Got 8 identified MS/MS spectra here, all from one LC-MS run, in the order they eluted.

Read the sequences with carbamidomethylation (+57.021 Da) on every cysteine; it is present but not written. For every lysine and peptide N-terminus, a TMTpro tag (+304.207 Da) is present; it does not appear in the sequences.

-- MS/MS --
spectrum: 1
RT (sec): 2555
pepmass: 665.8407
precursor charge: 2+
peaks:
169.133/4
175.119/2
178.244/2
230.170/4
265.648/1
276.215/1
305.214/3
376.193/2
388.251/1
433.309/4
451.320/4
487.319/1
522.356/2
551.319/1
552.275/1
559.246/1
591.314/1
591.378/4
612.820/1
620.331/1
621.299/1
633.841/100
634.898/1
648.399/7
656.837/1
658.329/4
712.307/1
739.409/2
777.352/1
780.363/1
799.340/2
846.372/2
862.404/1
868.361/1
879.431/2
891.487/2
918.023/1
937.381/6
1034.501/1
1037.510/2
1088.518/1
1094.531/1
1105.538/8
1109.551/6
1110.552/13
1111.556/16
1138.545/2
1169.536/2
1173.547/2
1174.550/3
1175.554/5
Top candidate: M(ox)VFQENSR (strong)
Error: -0.2 ppm
Bonds covered: 4 of 7
Source protein: Tyrosine-protein phosphatase non-receptor type 11 (PTPN11, Q06124)
Protein positions: 344-351
Order not shown by the fragments: F3-E5, N6-S7
Peak identities: [(633.841, "p-CH4SO(2+)"), (305.214, "tag ion"), (376.193, "y3"), (879.431, "y7"), (175.119, "y1"), (891.487, "b5-CH4SO"), (1138.545, "b7-H2O"), (487.319, "b2-CH4SO"), (780.363, "y6"), (862.404, "y7-NH3"), (551.319, "b2"), (656.837, "p-H2O(2+)")]

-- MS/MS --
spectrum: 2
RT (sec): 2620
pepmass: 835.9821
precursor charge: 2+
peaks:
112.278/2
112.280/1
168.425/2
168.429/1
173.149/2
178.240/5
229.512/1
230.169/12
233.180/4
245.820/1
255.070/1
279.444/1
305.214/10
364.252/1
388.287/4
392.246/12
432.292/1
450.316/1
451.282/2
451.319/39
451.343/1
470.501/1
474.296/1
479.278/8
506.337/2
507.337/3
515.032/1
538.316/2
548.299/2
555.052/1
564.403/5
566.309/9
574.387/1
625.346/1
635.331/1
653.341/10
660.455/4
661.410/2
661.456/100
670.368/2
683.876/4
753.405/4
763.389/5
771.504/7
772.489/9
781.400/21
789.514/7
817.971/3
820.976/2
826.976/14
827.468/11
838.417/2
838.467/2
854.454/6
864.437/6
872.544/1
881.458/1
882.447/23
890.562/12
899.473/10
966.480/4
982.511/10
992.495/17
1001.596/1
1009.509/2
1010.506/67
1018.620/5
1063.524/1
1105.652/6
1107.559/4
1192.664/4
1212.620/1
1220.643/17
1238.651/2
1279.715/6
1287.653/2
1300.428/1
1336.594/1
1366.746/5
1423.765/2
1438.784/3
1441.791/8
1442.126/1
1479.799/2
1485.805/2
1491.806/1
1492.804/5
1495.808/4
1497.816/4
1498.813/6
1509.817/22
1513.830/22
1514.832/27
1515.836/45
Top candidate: SSSSQTQPLK (very strong)
Error: +0.0 ppm
Bonds covered: 9 of 9
Source protein: Golgin subfamily B member 1 (GOLGB1, Q14789)
Protein positions: 2993-3002
Order not shown by the fragments: none
Peak identities: [(661.456, "y3"), (1010.506, "b7"), (451.319, "y1"), (882.447, "b6"), (781.400, "b5"), (992.495, "b7-H2O"), (1220.643, "b9"), (826.976, "p-H2O(2+)"), (392.246, "b1"), (890.562, "y5"), (827.468, "p-NH3(2+)"), (653.341, "b4"), (982.511, "a7"), (305.214, "tag ion"), (772.489, "y4-NH3"), (566.309, "b3"), (479.278, "b2"), (789.514, "y4"), (771.504, "y4-H2O"), (864.437, "b6-H2O"), (1105.652, "y7"), (1279.715, "y9"), (854.454, "a6"), (1018.620, "y6"), (564.403, "y2"), (763.389, "b5-H2O"), (1107.559, "b8"), (753.405, "a5"), (451.282, "a2"), (538.316, "a3"), (548.299, "b3-H2O"), (625.346, "a4"), (635.331, "b4-H2O"), (364.252, "a1"), (1001.596, "y6-NH3"), (872.544, "y5-H2O")]

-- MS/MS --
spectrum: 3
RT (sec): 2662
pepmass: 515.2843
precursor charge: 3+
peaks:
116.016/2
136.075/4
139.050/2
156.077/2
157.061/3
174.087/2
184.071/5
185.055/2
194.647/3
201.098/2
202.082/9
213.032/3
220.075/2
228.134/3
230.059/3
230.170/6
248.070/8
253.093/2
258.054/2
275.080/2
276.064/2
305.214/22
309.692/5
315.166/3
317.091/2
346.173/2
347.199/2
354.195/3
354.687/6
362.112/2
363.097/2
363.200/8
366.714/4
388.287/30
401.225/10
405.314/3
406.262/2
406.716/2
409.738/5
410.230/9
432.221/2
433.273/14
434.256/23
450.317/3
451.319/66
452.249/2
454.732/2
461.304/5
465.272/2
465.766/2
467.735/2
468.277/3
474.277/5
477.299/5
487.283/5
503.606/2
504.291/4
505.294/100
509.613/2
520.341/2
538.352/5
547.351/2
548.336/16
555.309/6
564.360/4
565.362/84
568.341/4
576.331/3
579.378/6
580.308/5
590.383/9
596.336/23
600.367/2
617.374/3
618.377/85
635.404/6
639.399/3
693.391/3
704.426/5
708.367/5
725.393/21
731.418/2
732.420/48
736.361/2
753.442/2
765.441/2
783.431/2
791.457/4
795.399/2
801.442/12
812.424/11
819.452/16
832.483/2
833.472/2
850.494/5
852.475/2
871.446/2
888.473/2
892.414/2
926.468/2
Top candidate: EALNSCNK (very strong)
Error: -0.7 ppm
Bonds covered: 7 of 7
Source protein: Nucleolin (NCL, P19338)
Protein positions: 538-545
Order not shown by the fragments: none
Peak identities: [(505.294, "b2"), (618.377, "b3"), (565.362, "y2"), (451.319, "y1"), (732.420, "b4"), (434.256, "b1"), (305.214, "tag ion"), (725.393, "y3"), (548.336, "y2-NH3"), (819.452, "b5"), (801.442, "b5-H2O"), (812.424, "y4"), (590.383, "a3"), (202.082, "int(NS)"), (363.200, "y3(2+)"), (248.070, "int(SC)"), (354.687, "y3-NH3(2+)"), (708.367, "y3-NH3"), (477.299, "a2"), (487.283, "b2-H2O"), (184.071, "int(NS-H2O)"), (704.426, "a4"), (791.457, "a5"), (228.134, "int(LN)"), (230.059, "int(SC-H2O)"), (315.166, "int(LNS)"), (795.399, "y4-NH3"), (275.080, "int(CN)"), (600.367, "b3-H2O"), (547.351, "y2-H2O"), (220.075, "int(SC-CO)"), (406.262, "a1"), (926.468, "y5"), (174.087, "int(NS-CO)"), (509.613, "p-NH3(3+)"), (406.716, "y4(2+)"), (454.732, "y5-H2O(2+)"), (362.112, "int(NSC)")]

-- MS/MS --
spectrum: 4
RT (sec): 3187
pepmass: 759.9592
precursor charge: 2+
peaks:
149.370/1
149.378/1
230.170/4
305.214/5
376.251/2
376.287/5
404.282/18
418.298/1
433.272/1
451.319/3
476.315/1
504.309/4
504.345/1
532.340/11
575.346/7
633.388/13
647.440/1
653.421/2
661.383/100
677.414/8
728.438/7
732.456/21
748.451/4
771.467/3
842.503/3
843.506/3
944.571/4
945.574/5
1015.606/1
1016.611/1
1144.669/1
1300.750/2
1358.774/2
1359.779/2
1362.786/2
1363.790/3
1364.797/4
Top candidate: AGAAPVAPEK (very strong)
Error: -1.6 ppm
Bonds covered: 7 of 9
Source protein: Rho guanine nucleotide exchange factor 2 (ARHGEF2, Q92974)
Protein positions: 790-799
Order not shown by the fragments: P5-V6, P8-E9
Peak identities: [(677.414, "y3"), (575.346, "b4"), (305.214, "tag ion"), (504.309, "b3"), (944.571, "y6"), (748.451, "y4"), (451.319, "y1"), (771.467, "b6"), (842.503, "b7"), (376.251, "b1"), (433.272, "b2"), (1015.606, "y7"), (476.315, "a3")]

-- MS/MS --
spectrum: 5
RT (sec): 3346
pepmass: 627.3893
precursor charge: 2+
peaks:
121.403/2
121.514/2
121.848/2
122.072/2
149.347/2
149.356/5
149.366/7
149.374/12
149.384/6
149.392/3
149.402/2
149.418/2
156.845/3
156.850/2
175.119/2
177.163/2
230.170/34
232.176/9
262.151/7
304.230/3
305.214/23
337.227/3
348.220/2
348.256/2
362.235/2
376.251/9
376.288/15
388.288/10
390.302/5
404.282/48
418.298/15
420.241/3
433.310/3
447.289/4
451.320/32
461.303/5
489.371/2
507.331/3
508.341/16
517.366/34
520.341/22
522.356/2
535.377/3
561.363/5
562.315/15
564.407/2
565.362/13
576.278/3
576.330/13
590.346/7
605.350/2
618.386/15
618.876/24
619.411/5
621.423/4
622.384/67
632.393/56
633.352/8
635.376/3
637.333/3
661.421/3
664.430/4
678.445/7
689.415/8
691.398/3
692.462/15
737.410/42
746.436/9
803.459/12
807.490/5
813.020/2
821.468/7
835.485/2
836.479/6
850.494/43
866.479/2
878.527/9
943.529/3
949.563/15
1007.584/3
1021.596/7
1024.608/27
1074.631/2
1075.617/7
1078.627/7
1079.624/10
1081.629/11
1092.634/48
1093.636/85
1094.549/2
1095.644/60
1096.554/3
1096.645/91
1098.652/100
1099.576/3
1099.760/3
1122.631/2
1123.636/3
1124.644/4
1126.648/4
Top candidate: AADALGK (strong)
Error: +0.3 ppm
Bonds covered: 6 of 6
Source protein: Stalled ribosome sensor GCN1 (GCN1, Q92616)
Protein positions: 2367-2373
Order not shown by the fragments: none
Peak identities: [(451.320, "y1"), (618.876, "p-NH3(2+)"), (305.214, "tag ion"), (508.341, "y2"), (618.386, "p-H2O(2+)"), (692.462, "y4"), (562.315, "b3"), (803.459, "b6"), (376.251, "b1"), (878.527, "y6"), (746.436, "b5"), (633.352, "b4"), (807.490, "y5"), (447.289, "b2"), (621.423, "y3"), (433.310, "y1-H2O"), (348.256, "a1")]

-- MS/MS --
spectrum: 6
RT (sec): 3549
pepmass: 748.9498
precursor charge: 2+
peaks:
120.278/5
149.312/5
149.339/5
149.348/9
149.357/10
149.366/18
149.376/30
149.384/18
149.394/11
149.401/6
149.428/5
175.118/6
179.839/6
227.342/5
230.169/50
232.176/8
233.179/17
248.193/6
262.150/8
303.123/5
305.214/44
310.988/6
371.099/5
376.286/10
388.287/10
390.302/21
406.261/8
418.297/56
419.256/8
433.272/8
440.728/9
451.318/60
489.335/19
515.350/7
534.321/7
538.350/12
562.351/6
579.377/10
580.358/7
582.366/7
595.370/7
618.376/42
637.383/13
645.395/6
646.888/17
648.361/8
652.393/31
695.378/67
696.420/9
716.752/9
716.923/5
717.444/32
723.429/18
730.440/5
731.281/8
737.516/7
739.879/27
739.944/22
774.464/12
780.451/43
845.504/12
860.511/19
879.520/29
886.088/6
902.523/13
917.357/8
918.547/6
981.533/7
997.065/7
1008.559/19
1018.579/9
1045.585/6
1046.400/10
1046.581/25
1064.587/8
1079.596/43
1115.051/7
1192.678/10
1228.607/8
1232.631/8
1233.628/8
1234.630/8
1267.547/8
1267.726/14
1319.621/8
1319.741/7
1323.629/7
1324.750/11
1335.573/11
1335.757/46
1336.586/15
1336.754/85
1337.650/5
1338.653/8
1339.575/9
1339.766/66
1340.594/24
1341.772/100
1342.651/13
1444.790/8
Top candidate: IAEVGAGGSK (very strong)
Error: -0.3 ppm
Bonds covered: 9 of 9
Source protein: Transcriptional regulator protein Pur-beta (PURB, Q96QR8)
Protein positions: 61-70
Order not shown by the fragments: none
Peak identities: [(451.318, "y1"), (418.297, "b1"), (305.214, "tag ion"), (1079.596, "y9"), (780.451, "y6"), (618.376, "b3"), (717.444, "b4"), (652.393, "y4"), (879.520, "y7"), (1046.581, "b9"), (739.944, "p-H2O(2+)"), (390.302, "a1"), (489.335, "b2"), (1008.559, "y8"), (723.429, "y5"), (902.523, "b7"), (774.464, "b5"), (845.504, "b6"), (538.350, "y2"), (1018.579, "a9"), (595.370, "y3")]

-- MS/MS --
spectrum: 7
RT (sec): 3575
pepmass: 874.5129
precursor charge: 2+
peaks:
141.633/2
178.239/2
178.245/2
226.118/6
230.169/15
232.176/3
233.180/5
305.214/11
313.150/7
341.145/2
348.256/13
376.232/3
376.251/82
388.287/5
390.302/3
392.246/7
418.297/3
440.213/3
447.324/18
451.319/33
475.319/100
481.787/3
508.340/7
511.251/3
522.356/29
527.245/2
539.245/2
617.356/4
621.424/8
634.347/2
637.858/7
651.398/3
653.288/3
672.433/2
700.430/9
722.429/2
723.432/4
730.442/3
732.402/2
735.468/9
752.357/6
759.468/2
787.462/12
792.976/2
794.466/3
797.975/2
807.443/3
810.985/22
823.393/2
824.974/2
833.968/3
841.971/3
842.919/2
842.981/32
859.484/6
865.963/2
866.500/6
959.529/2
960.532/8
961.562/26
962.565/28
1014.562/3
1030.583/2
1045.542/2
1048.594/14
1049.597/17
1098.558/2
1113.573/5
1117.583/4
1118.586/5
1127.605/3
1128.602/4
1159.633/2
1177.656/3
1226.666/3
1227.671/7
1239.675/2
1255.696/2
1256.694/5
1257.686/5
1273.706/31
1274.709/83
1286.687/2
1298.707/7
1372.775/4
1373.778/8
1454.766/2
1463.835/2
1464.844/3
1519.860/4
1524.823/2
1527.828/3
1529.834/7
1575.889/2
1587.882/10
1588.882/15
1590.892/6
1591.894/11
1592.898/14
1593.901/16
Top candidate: AVPQSPENVAK (very strong)
Error: -0.7 ppm
Bonds covered: 8 of 10
Source protein: Intermembrane lipid transfer protein VPS13C (VPS13C, Q709C8)
Protein positions: 2067-2077
Order not shown by the fragments: P3-Q4, P6-E7
Peak identities: [(475.319, "b2"), (376.251, "b1"), (451.319, "y1"), (1273.706, "y9"), (522.356, "y2"), (962.565, "y6 isotope"), (961.562, "y6"), (447.324, "a2"), (1049.597, "y7 isotope"), (1048.594, "y7"), (348.256, "a1"), (787.462, "b5"), (305.214, "tag ion"), (700.430, "b4"), (735.468, "y4"), (621.424, "y3"), (313.150, "int(PQS)"), (866.500, "b6-H2O"), (226.118, "int(PQ)"), (1372.775, "y10"), (653.288, "int(PQSPEN)"), (440.213, "int(PENV)"), (1127.605, "b8"), (511.251, "int(PENVA)"), (1226.666, "b9"), (1255.696, "y9-H2O"), (341.145, "int(PEN)"), (1030.583, "y7-H2O"), (759.468, "a5"), (672.433, "a4"), (539.245, "int(PQSPE)"), (1159.633, "y8-NH3")]
Likely also present: SPGALETPSAAGSQGNTASQGK (3+), giving y2 508.340, b4 617.356, y4 723.432, b5 730.442, y5 794.466, b6 859.484, b7 960.532, b11 1286.687

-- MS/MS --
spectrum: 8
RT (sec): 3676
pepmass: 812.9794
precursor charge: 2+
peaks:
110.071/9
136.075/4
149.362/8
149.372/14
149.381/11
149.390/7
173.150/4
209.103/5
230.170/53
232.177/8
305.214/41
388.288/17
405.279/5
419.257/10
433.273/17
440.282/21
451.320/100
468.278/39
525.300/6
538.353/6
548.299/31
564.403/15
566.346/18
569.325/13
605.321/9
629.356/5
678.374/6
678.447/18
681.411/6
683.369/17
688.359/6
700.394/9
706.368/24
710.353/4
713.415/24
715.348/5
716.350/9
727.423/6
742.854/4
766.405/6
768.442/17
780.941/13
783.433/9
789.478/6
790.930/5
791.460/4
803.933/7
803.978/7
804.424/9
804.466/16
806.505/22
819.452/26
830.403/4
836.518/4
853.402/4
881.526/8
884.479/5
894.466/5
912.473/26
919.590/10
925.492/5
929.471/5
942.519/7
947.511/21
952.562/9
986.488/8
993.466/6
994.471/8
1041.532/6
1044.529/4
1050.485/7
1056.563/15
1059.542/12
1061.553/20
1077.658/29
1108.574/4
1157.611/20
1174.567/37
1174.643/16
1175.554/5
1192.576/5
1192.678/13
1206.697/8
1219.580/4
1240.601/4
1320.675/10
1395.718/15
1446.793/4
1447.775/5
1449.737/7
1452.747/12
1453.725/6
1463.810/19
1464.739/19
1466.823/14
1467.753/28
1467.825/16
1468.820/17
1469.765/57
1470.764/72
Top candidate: QDGTIQNLK (very strong)
Error: +0.1 ppm
Bonds covered: 8 of 8
Source protein: Myomegalin (PDE4DIP, Q5VU43)
Protein positions: 279-287
Order not shown by the fragments: none
Peak identities: [(451.320, "y1"), (305.214, "tag ion"), (548.299, "b2"), (1077.658, "y7"), (819.452, "b5"), (706.368, "b4"), (806.505, "y4"), (947.511, "b6"), (1157.611, "b8-NH3"), (1061.553, "b7"), (678.447, "y3"), (433.273, "b1"), (804.466, "p-NH3(2+)"), (1174.643, "b8"), (564.403, "y2"), (1192.678, "y8"), (919.590, "y5"), (605.321, "b3"), (803.978, "p-H2O(2+)"), (678.374, "a4"), (789.478, "y4-NH3"), (688.359, "b4-H2O"), (405.279, "a1"), (791.460, "a5"), (1044.529, "b7-NH3")]
Likely also present: YTNQTFDK (2+), giving y2 566.346, b2 569.325, b3 683.369, y3 713.415, b5 912.473, y5 942.519, y6 1056.563, b6 1059.542, b7 1174.567

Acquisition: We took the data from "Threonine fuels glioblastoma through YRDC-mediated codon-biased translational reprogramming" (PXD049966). The sample derives from Homo sapiens. Sample details: strain: GSC456; material: glioblastoma stem cells; health: glioblastoma; fraction: 04. Cleaved with trypsin. Acquired on Orbitrap Fusion Lumos with HCD.